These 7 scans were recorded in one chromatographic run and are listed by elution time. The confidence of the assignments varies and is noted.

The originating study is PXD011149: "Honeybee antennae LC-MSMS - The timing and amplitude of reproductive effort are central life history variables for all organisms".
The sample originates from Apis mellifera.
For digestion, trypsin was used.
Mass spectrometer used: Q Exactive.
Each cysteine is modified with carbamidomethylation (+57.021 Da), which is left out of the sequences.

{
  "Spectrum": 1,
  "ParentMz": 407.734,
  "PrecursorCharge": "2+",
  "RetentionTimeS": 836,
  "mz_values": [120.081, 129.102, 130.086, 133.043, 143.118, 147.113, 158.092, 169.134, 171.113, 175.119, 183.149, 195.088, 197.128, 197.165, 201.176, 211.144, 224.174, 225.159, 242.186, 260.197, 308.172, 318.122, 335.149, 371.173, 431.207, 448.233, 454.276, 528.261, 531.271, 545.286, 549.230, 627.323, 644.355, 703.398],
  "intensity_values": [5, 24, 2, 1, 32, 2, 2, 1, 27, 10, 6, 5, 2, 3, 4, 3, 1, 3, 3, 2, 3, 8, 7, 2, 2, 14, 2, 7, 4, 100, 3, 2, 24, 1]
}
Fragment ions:
- 175.12: y1
- 335.15: y2
- 448.23: y3
- 545.29: y4
- 644.36: y5
- 171.11: b2
- 158.09: y1-NH3
- 318.12: y2-NH3
- 431.21: y3-NH3
- 528.26: y4-NH3
- 627.32: y5-NH3
- 143.12: a2
- 242.19: a3
- 169.13: int. VP-CO
- 183.15: int. PI-CO
- 197.13: int. VP
- 211.14: int. PI
- 371.17: int. PIC
- 133.04: immonium C(cam)
Putative peptide: AVVPICR
Match confidence: high
Alternative assignments: -

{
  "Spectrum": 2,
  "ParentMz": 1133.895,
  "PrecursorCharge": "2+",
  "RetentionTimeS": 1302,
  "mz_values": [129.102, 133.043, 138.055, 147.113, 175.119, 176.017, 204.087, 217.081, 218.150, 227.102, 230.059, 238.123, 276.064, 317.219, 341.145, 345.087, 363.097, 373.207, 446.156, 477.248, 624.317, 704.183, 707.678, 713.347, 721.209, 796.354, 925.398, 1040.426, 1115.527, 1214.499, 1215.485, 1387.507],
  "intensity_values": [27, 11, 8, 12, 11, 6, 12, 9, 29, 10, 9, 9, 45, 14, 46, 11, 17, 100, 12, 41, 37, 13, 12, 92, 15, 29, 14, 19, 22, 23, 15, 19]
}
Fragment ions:
- 147.11: y1
- 218.15: y2
- 317.22: y3
- 477.25: y4
- 624.32: y5
- 925.40: y8
- 1040.43: y9
- 1214.50: y11
- 276.06: b2
- 363.10: b3
- 721.21: b6
- 129.10: y1-H2O
- 345.09: b3-H2O
- 704.18: b6-NH3
- 133.04: a1
- 217.08: int. SE
Putative peptide: CDSENDCGDSSDEGDFCVAK
Match confidence: high
Alternative assignments: -

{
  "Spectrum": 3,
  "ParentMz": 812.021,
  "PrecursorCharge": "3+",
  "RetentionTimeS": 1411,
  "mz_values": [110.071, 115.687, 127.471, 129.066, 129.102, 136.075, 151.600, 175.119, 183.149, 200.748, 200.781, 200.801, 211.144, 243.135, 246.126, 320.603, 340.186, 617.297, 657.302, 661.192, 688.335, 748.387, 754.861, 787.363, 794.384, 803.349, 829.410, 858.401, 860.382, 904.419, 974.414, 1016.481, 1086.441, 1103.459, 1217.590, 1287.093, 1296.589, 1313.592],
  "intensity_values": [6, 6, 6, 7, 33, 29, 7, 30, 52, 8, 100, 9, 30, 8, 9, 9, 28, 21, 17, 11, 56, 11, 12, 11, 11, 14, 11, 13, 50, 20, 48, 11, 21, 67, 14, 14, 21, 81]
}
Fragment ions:
- 175.12: y1
- 617.30: y5
- 688.34: y6
- 803.35: y7
- 860.38: y8
- 974.41: y9
- 1103.46: y10
- 1313.59: y12
- 657.30: y12²⁺
- 1086.44: y10-NH3
- 1296.59: y12-NH3
- 129.07: int. AG
- 183.15: int. IP-CO
- 211.14: int. IP
- 340.19: int. PIE
Putative peptide: GGGDNVSSSSCIPIENGDAGQQER
Match confidence: fairly high
Alternative assignments: -

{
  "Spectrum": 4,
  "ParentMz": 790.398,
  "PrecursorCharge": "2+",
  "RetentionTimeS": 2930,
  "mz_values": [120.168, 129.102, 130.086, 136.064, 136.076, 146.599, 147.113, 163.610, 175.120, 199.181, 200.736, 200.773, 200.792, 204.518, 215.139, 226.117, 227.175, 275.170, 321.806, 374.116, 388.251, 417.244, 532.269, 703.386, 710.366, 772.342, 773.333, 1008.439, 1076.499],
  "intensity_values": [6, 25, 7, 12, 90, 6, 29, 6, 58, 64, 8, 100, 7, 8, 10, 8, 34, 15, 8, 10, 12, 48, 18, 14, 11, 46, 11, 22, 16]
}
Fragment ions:
- 147.11: y1
- 275.17: y3
- 388.25: y4
- 703.39: y7
- 1076.50: y10
- 227.18: b2
- 129.10: y1-H2O
- 130.09: y1-NH3
- 199.18: a2
- 374.12: int. DEE
- 136.08: immonium Y
Putative peptide: LIYNDEESDILAGK
Match confidence: fairly high
Alternative assignments: -

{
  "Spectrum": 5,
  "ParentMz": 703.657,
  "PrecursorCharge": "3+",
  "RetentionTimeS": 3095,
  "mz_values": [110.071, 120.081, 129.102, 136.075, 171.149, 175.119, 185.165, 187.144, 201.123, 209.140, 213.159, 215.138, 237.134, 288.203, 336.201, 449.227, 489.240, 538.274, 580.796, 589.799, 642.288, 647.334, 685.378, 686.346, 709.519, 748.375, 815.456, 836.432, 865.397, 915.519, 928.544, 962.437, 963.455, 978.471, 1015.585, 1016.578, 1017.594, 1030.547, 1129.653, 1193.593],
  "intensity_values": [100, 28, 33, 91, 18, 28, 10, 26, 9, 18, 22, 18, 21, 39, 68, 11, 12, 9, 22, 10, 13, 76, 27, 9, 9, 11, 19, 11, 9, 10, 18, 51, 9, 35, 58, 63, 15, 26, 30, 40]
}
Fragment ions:
- 449.23: y4
- 647.33: y6
- 748.38: y7
- 213.16: b2
- 865.40: b7
- 129.10: y1-H2O
- 185.17: a2
- 136.08: immonium Y
Putative peptide: LVLCDTYYSDMTPTTSNK
Match confidence: fairly high
Alternative assignments: -

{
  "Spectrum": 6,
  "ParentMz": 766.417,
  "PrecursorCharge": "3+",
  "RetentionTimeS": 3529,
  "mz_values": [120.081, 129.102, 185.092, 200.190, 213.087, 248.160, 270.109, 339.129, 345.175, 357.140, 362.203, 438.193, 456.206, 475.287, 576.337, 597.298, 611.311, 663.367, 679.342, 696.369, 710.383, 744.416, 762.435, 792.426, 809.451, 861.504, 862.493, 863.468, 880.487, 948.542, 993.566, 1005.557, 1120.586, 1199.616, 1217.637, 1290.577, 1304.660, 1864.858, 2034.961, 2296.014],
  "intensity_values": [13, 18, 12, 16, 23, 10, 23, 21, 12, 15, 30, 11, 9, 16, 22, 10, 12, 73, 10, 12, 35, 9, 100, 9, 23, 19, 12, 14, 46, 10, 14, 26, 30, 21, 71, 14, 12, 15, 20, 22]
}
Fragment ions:
- 248.16: y2
- 362.20: y3
- 475.29: y4
- 576.34: y5
- 663.37: y6
- 762.44: y7
- 861.50: y8
- 948.54: y9
- 1005.56: y10
- 1120.59: y11
- 1217.64: y12
- 1304.66: y13
- 611.31: b6
- 710.38: b7
- 809.45: b8
- 880.49: b9
- 993.57: b10
- 129.10: y1-H2O
- 345.18: y3-NH3
- 1199.62: y12-H2O
- 792.43: b8-NH3
- 863.47: b9-NH3
- 185.09: int. SP
- 213.09: int. PD
- 270.11: int. PDG
- 357.14: int. SPDG
- 456.21: int. PDGSV
Putative peptide: ITGPNQVVALSPDGSVVSTINTK
Match confidence: high
Alternative assignments: -

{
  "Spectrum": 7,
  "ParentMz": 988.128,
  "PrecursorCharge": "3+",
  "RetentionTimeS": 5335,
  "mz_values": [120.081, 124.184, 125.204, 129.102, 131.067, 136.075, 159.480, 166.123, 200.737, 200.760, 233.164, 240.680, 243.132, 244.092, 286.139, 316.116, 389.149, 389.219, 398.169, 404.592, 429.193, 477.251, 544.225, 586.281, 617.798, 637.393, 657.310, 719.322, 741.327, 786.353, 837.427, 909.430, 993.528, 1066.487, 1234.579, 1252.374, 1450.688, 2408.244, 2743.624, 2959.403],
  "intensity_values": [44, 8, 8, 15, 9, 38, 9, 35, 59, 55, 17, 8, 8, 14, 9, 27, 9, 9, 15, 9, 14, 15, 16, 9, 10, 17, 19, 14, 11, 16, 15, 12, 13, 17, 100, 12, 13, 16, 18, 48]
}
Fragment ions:
- 477.25: y4
- 837.43: y7
- 1066.49: y9
- 1234.58: y11
- 617.80: y11²⁺
- 1450.69: y13
- 719.32: b7
- 129.10: y1-H2O
- 233.16: a2
- 244.09: int. DGA
- 286.14: int. IDG
- 389.22: int. QIF
- 398.17: int. DPAN
- 120.08: immonium F
- 136.08: immonium Y
Putative peptide: FIDGASQIFQQNYTDPANDFNVQMAK
Match confidence: low
Alternative assignments: -